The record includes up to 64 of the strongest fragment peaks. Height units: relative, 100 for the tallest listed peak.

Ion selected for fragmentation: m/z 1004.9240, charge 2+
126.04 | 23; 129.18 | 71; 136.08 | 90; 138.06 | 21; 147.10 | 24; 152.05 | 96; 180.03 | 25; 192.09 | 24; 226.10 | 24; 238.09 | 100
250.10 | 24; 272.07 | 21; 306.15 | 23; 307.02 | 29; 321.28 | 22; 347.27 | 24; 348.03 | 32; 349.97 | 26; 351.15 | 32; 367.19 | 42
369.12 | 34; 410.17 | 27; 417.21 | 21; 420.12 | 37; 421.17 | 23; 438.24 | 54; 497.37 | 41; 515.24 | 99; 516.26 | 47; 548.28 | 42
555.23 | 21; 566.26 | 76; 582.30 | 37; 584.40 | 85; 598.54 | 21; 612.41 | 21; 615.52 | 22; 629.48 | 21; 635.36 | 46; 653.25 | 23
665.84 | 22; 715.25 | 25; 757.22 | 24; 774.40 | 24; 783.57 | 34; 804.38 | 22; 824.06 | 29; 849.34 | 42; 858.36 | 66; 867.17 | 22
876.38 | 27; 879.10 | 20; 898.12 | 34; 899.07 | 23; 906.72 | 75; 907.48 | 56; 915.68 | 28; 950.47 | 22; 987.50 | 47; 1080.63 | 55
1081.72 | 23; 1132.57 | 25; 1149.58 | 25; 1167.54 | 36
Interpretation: S[Phospho]PAEAKS[Phospho]PAEAKS[Phospho]PATVK
Probability: 98%
Mods: phosphorylation on S1, phosphorylation on S7 and phosphorylation on S13
Theoretical neutral mass: 2007.8357 Da
Intensity explained: 30%
Bond coverage: 3 of 17
Species: Mus musculus
Measured neutral mass: 2007.833 Da
Stretches of unproven order: S1-S13, P14-A15, T16-V17
Annotation:
126.04 | 23 "unknown"; 129.18 | 71 "y1-H2O"; 136.08 | 90 "unknown"; 138.06 | 21 "unknown"; 147.10 | 24 "y1"; 152.05 | 96 "unknown"; 180.03 | 25 "unknown"; 192.09 | 24 "unknown"; 226.10 | 24 "unknown"; 238.09 | 100 "b3-H3PO4"
250.10 | 24 "unknown"; 272.07 | 21 "unknown"; 306.15 | 23 "unknown"; 307.02 | 29 "unknown"; 321.28 | 22 "unknown"; 347.27 | 24 "y3"; 348.03 | 32 "unknown"; 349.97 | 26 "unknown"; 351.15 | 32 "unknown"; 367.19 | 42 "b4-H3PO4"
369.12 | 34 "unknown"; 410.17 | 27 "unknown"; 417.21 | 21 "unknown"; 420.12 | 37 "unknown"; 421.17 | 23 "unknown"; 438.24 | 54 "b5-H3PO4"; 497.37 | 41 "unknown"; 515.24 | 99 "y5"; 516.26 | 47 "unknown"; 548.28 | 42 "unknown"
555.23 | 21 "unknown"; 566.26 | 76 "b6-H3PO4"; 582.30 | 37 "unknown"; 584.40 | 85 "y6-H3PO4"; 598.54 | 21 "unknown"; 612.41 | 21 "unknown"; 615.52 | 22 "b12-H3PO4 2+"; 629.48 | 21 "unknown"; 635.36 | 46 "unknown"; 653.25 | 23 "unknown"
665.84 | 22 "unknown"; 715.25 | 25 "unknown"; 757.22 | 24 "unknown"; 774.40 | 24 "unknown"; 783.57 | 34 "y8-H3PO4"; 804.38 | 22 "unknown"; 824.06 | 29 "y16-H3PO4 2+"; 849.34 | 42 "unknown"; 858.36 | 66 "unknown"; 867.17 | 22 "unknown"
876.38 | 27 "unknown"; 879.10 | 20 "unknown"; 898.12 | 34 "unknown"; 899.07 | 23 "unknown"; 906.72 | 75 "unknown"; 907.48 | 56 "unknown"; 915.68 | 28 "unknown"; 950.47 | 22 "unknown"; 987.50 | 47 "unknown"; 1080.63 | 55 "y11-H3PO4"
1081.72 | 23 "unknown"; 1132.57 | 25 "unknown"; 1149.58 | 25 "unknown"; 1167.54 | 36 "unknown"

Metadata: The sample was taken from Mus musculus. For these measurements the instrument was Orbitrap Fusion Lumos. Low-resolution MS/MS; allow 0.5 m/z on fragment masses.